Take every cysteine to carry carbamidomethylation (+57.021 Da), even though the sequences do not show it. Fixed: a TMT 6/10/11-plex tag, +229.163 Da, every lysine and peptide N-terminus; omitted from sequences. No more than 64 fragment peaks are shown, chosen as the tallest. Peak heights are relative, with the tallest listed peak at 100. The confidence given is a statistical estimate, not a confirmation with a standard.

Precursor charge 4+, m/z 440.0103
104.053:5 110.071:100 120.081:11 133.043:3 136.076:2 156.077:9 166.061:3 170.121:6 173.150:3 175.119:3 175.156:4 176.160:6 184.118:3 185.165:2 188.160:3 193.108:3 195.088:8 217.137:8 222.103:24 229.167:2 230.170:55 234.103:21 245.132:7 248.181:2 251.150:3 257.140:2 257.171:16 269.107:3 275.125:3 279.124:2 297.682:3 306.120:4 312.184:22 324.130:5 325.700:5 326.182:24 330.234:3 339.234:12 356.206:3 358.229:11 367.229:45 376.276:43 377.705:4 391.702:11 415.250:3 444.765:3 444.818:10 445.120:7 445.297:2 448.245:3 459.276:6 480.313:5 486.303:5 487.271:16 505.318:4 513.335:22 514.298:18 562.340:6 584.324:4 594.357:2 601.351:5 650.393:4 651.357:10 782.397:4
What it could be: {"HFHMIVIHHK": 0.99}
Calculated mass: 1756.0125 Da
Share of listed intensity explained: 64%
Bonds covered: 8 of 9
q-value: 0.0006
Protein: Semenogelin-2 (SEMG2, Q02383)
Protein positions: 122-131
Protein's organism: Homo sapiens
Peak identities:
  104.05 imm M
  110.07 imm H
  120.08 imm F
  184.12 b1^2
  217.14 MI-CO internal
  230.17 intact tag
  245.13 MI internal
  251.15 IH internal
  257.17 y2^2
  269.11 HM internal
  275.13 HH internal
  325.70 y3^2
  326.18 b3^2
  339.23 a1
  367.23 b1
  376.28 y1
  391.70 b4^2
  415.25 y8^3
  448.25 b5^2
  486.30 a2
  513.34 y2
  514.30 b2
  650.39 y3
  651.36 b3
  782.40 b4

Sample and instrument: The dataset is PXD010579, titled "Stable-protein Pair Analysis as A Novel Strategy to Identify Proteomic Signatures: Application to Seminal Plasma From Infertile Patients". Organism(s): Homo sapiens. Sample conditions: material: seminal plasma. Peptides were generated by digestion with trypsin. Acquisition: HCD on LTQ Orbitrap Velos.